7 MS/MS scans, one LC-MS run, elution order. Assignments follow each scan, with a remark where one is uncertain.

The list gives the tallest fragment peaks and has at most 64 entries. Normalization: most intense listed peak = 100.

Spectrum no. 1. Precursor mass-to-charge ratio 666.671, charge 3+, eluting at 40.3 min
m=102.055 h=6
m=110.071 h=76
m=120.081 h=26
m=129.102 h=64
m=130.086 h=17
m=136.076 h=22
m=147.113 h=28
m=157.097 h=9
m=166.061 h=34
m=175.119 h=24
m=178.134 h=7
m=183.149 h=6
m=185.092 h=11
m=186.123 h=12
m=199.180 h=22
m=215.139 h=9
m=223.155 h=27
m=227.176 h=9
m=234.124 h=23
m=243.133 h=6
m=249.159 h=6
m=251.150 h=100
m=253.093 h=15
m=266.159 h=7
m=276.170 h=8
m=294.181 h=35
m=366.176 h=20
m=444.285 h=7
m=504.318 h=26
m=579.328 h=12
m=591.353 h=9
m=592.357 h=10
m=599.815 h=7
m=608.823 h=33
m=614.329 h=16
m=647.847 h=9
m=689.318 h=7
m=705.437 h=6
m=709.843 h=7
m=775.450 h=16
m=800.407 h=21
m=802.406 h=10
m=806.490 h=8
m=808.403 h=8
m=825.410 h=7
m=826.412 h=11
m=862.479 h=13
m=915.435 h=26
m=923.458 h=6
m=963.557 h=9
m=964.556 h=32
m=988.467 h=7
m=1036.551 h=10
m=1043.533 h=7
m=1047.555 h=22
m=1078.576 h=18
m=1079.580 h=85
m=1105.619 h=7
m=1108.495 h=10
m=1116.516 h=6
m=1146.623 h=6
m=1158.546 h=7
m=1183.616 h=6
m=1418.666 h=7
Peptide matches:
  HKELAPYDKDWYYIR picked at isotope +1 (98%)
Theoretical neutral mass: 1995.9843 Da
Explained intensity: 21%
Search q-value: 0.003
Annotated peaks: 175.119 (y1), 614.329 (y4), 800.407 (y5), 915.435 (y6), 1043.533 (y7), 1158.546 (y8), 1418.666 (y10), 709.843 (y10^2), 266.159 (b2), 579.328 (b5), 102.055 (Imm-E), 110.071 (Imm-H), 136.076 (Imm-Y)

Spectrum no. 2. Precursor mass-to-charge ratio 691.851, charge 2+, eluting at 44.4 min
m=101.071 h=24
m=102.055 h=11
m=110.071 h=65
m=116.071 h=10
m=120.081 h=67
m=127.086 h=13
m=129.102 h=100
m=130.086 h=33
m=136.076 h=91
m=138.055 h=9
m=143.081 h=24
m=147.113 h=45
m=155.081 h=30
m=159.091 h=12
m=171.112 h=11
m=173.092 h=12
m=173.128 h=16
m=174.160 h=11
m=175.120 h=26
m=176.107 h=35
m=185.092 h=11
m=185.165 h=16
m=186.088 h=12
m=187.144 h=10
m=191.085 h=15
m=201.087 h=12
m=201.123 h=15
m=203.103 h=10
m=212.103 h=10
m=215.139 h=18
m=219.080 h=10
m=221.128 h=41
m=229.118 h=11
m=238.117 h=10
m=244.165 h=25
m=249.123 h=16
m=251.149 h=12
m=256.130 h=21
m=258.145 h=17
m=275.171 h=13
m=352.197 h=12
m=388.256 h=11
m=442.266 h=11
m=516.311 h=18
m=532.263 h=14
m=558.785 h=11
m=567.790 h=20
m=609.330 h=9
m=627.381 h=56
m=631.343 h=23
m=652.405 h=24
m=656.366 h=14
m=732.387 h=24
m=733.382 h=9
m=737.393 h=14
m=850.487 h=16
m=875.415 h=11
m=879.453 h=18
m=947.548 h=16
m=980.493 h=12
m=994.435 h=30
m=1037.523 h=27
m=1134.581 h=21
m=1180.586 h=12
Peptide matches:
  FTPGTFTN[Deamidated]QIQK (98%)
Theoretical neutral mass: 1381.6878 Da
Explained intensity: 41%
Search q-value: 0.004
Annotated peaks: 147.113 (y1), 275.171 (y2), 388.256 (y3), 516.311 (y4), 631.343 (y5), 732.387 (y6), 879.453 (y7), 980.493 (y8), 1037.523 (y9), 1134.581 (y10), 567.790 (y10^2), 249.123 (b2), 129.102 (y1-18), 130.086 (y1-17), 258.145 (y2-17), 558.785 (y10-18^2), 221.128 (a2), 238.117 (internal TPG-18), 256.130 (internal TPG), 101.071 (Imm-Q), 120.081 (Imm-F)

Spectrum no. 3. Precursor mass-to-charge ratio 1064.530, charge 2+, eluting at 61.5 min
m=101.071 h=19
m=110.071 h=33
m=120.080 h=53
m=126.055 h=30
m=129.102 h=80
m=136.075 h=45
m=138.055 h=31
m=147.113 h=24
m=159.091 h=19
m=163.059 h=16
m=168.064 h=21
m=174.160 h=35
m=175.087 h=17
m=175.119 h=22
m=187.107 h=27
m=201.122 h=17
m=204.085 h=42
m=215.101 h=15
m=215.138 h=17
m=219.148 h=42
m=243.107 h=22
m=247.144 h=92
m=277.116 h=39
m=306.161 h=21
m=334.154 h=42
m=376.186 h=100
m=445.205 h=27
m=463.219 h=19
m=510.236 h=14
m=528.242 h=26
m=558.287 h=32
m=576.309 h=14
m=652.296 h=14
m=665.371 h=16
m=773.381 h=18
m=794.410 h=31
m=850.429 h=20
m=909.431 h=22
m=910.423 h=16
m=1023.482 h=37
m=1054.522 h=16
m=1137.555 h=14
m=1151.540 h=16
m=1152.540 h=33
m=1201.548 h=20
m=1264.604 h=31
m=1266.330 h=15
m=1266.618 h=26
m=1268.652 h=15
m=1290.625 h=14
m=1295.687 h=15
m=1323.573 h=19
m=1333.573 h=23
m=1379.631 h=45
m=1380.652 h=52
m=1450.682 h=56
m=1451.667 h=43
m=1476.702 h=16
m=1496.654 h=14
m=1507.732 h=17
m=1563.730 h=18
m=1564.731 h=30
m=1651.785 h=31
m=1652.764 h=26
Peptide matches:
  VFEVSLADLQ[Deamidated]NDEQSFRK picked at isotope +2 (70%)
  VFEVSLADLQNDEQSFRK picked at isotope +3 (15%)
The extra dalton could be deamidation or an isotope peak.
Annotated peaks (best match): 147.113 (y1), 665.371 (y5), 794.410 (y6), 909.431 (y7), 1023.482 (y8), 1152.540 (y9), 1380.652 (y11), 1451.667 (y12), 1564.731 (y13), 1651.785 (y14), 247.144 (b2), 376.186 (b3), 129.102 (y1-18), 219.148 (a2), 1054.522 (precursor-18^2), 463.219 (internal FEVS), 101.071 (Imm-Q), 120.080 (Imm-F)

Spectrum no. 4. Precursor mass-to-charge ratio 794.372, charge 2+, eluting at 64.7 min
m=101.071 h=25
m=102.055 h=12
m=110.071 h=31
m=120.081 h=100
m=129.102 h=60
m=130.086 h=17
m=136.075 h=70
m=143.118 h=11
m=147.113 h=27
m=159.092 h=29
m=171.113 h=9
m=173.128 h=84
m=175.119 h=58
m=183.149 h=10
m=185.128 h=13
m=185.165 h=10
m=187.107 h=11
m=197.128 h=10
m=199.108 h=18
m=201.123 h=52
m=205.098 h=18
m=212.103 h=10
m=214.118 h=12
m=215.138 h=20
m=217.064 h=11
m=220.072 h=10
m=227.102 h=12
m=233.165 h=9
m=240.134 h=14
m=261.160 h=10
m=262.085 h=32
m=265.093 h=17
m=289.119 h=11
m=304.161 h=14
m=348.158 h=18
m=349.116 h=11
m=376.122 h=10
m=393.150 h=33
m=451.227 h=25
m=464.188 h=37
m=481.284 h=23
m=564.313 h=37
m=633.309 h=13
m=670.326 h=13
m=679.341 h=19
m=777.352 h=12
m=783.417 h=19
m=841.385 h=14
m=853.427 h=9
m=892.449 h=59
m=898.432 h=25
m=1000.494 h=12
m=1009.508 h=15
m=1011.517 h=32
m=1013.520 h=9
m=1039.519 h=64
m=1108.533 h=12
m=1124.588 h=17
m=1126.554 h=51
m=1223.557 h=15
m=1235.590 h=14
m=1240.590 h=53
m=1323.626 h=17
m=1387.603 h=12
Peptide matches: unknown

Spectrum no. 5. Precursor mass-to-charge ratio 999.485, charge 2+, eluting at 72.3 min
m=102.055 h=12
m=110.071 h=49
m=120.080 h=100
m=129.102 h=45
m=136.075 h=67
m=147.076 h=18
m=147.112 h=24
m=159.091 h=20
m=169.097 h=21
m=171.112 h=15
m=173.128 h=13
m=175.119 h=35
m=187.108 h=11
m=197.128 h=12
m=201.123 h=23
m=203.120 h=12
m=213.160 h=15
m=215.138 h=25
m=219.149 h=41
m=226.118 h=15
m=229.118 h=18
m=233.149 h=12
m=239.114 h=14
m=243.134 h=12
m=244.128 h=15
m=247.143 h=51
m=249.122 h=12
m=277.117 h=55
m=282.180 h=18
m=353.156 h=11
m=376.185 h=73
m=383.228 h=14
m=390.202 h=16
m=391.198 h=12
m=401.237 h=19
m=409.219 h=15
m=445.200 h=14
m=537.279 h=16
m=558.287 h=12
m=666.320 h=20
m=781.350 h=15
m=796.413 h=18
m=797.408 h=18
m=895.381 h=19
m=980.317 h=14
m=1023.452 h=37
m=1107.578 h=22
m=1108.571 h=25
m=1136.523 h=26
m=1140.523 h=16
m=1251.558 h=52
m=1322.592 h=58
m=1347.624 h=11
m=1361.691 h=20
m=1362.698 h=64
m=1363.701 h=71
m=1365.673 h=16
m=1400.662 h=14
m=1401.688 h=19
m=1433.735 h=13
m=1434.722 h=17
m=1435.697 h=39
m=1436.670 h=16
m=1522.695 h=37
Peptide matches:
  VFEVSLADLQNDEQSFR picked at isotope +1 (99%)
Theoretical neutral mass: 1995.9538 Da
Explained intensity: 39%
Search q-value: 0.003
Annotated peaks: 175.119 (y1), 409.219 (y3), 537.279 (y4), 666.320 (y5), 781.350 (y6), 895.381 (y7), 1023.452 (y8), 1136.523 (y9), 1251.558 (y10), 1322.592 (y11), 1435.697 (y12), 1522.695 (y13), 247.143 (b2), 376.185 (b3), 219.149 (a2), 102.055 (Imm-E), 120.080 (Imm-F)

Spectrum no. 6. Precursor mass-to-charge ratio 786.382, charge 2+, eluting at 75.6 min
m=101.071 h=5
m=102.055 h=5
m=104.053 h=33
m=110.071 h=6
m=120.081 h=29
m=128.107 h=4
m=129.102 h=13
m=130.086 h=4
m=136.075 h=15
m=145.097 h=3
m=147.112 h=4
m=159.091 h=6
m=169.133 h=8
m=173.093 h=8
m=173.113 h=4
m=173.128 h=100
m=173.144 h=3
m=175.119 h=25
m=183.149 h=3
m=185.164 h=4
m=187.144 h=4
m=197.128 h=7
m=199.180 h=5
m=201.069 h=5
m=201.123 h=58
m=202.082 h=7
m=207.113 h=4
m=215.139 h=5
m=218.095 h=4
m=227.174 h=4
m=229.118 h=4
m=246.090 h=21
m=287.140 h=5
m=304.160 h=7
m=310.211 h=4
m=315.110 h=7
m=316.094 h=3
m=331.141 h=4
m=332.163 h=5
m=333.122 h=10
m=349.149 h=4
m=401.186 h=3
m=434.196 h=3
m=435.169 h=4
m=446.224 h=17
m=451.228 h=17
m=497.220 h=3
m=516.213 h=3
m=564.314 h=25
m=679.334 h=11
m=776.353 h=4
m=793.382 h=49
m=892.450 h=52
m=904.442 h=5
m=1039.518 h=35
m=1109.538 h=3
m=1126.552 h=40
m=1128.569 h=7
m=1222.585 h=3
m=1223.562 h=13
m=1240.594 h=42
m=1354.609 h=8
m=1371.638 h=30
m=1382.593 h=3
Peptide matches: no peptide assigned

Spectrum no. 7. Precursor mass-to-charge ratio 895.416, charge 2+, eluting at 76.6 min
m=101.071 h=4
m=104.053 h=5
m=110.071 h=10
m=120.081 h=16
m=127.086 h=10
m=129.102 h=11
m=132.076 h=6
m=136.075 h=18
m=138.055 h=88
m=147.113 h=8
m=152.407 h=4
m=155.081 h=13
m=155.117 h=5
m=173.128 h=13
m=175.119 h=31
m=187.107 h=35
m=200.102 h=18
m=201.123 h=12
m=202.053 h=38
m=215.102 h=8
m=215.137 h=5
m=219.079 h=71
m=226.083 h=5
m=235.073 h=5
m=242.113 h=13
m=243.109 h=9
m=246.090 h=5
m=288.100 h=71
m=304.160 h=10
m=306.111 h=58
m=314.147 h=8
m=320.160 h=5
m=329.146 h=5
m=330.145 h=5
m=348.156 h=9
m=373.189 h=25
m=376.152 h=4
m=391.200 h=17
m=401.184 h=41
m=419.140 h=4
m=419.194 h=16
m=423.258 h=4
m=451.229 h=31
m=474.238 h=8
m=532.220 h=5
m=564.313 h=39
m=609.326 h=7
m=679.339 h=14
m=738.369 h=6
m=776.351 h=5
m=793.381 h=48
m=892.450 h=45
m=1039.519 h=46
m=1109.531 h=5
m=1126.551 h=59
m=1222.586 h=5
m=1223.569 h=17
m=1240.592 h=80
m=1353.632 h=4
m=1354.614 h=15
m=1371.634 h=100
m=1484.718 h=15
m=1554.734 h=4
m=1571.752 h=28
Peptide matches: no confident match

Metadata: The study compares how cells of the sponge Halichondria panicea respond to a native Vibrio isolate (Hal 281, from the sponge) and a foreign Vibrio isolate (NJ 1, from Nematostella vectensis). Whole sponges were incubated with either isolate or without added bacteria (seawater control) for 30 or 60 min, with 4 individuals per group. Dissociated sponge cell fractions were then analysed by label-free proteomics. Protease for the digest: trypsin. The measurements used Q Exactive Plus as the mass spectrometer and HCD for fragmentation.